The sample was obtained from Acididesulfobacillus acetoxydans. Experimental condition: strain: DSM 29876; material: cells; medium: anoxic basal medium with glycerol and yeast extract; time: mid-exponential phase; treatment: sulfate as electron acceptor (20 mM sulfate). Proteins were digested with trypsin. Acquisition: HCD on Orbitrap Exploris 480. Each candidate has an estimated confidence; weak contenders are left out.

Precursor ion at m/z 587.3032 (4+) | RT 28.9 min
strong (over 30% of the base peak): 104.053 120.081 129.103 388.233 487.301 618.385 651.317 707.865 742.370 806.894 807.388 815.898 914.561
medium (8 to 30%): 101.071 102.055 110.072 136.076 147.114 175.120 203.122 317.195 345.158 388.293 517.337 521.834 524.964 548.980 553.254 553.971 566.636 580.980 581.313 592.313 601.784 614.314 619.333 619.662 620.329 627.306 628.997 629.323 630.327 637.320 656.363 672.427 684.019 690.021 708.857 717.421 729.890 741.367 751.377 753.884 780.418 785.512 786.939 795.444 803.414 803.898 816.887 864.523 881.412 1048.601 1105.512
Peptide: TSRPHEEALRELGEYFQGAR
Assignment confidence: 60%
Close rivals: -
Fragment ions: 175.120 (y1 +R), 741.367 (y6), 803.414 (b14(2+)), 729.890 (b13-H2O(2+)), 317.195 (a3), 101.071 (imm Q), 102.055 (imm E), 110.072 (imm H), 120.081 (imm F), 136.076 (imm Y)